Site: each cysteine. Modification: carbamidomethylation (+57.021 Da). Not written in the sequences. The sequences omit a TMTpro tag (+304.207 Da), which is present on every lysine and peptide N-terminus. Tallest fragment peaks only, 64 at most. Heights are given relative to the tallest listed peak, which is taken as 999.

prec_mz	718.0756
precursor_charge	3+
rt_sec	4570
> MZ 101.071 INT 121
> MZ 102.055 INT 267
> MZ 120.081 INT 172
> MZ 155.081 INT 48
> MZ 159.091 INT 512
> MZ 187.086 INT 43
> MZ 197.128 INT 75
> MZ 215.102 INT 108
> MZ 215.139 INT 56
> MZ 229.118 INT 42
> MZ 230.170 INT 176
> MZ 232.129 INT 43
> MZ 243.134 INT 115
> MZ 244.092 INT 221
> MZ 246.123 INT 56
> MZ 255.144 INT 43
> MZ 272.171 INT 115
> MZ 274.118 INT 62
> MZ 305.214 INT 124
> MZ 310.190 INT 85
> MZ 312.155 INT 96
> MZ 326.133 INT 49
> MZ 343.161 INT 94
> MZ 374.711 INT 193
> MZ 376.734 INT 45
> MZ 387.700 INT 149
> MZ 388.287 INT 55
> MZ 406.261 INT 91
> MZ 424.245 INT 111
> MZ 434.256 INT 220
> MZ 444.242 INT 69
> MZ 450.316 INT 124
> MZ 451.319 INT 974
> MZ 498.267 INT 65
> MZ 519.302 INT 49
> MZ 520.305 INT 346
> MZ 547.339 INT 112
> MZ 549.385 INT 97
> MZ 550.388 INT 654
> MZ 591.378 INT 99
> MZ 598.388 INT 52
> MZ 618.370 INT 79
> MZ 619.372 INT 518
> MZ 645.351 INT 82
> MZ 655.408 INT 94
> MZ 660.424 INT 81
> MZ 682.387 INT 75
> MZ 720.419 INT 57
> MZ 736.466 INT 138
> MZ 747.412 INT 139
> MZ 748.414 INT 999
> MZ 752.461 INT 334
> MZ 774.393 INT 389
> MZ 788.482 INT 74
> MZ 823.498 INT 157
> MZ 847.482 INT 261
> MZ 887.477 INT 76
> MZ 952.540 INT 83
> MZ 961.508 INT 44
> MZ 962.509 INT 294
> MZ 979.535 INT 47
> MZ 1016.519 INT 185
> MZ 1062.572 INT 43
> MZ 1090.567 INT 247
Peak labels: {"102.055": "E immonium", "120.081": "F immonium", "305.214": "cleaved tag", "376.734": "y4^2", "406.261": "a1", "434.256": "b1", "451.319": "y1", "598.388": "y2", "645.351": "b3", "655.408": "y3", "752.461": "y4", "774.393": "b4", "887.477": "b5", "1016.519": "b6"}
Rank 1: EPNEIEIASLPGFK
Estimated confidence: very high
Modified residues: only the fixed ones | Calculated mass: 2151.2073 Da | Bond coverage: 9 of 13 | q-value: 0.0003 | Stretches of unproven order: P2-N3, I7-L10
Further peaks fit a co-eluting peptide: LELQQSLEQVALPEPR [z=3] - y2 272.171, y4 498.267, b2 547.339, b3 660.424, y6 682.387, b4 788.482

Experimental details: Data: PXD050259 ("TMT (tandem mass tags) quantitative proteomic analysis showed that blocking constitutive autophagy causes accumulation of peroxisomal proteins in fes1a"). Sample from Arabidopsis thaliana. Proteolysis: trypsin. The fragmentation method was HCD, and the measurements were made on Q Exactive HF.